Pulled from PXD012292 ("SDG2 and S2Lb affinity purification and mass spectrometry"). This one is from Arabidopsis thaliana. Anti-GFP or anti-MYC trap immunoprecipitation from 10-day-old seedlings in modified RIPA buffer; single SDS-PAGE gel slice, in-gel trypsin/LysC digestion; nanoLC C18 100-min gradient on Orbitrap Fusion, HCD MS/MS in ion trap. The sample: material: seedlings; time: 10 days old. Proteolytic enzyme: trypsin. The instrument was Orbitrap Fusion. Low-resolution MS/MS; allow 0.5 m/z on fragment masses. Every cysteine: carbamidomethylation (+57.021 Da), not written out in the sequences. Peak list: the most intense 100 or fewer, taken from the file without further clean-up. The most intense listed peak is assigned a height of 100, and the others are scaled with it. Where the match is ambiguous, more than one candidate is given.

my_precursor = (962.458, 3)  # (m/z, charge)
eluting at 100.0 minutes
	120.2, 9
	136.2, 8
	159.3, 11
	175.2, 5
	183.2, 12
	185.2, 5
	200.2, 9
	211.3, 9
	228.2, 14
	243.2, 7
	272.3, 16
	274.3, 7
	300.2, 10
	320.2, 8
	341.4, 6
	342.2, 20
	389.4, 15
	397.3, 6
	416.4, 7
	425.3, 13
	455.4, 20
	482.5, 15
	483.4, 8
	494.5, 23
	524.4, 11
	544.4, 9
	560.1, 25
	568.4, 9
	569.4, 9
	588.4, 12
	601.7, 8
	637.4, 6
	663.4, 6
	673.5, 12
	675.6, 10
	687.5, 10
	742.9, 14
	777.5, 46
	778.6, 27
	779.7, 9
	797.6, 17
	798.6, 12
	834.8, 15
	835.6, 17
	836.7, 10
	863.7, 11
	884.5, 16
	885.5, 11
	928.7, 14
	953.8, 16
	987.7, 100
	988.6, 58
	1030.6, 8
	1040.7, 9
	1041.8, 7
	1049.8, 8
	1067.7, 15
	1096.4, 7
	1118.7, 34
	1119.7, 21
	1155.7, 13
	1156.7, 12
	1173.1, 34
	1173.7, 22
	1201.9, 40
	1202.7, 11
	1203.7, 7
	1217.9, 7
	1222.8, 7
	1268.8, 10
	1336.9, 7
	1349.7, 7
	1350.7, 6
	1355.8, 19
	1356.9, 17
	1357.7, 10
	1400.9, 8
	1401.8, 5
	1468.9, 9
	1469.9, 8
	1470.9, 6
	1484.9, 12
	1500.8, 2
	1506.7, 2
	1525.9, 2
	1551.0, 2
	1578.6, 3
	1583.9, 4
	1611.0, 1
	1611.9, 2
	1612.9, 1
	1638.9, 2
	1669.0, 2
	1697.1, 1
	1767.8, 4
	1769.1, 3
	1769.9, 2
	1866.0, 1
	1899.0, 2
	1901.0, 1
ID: LVHEPSGYFGDFFDGVMPLPENYRV
Assignment confidence: 99%
Lower-ranked matches: none
Modified residues: none
Calculated mass: 2884.3531 Da
Explained intensity: 43%
Backbone bonds with an ion: 11 of 24
Neutral mass: 2884.352 Da
Residues the ladder does not order: L1-H3, E4-P5, S6-F9, D11-F12, F13-D14, P18-L19, P20-Y23, R24-V25
Interpreted peaks: 274.3 = y2, 777.5 = y6, 389.4 = y6++, 987.7 = y8, 494.5 = y8++, 1118.7 = y9, 560.1 = y9++, 1217.9 = y10, 928.7 = y16++, 1155.7 = y20++, 1268.8 = y22++, 1030.6 = b9, 544.4 = b10++, 1349.7 = b12, 675.6 = b12++, 1611.9 = b14, 1669.0 = b15, 834.8 = b15++, 1767.8 = b16, 884.5 = b16++, 1899.0 = b17, 797.6 = b14-H2O++, 185.2 = a2, 120.2 = imm. F, 136.2 = imm. Y, 778.6 = y6 isotope, 988.6 = y8 isotope, 1119.7 = y9 isotope, 1350.7 = b12 isotope, 1612.9 = b14 isotope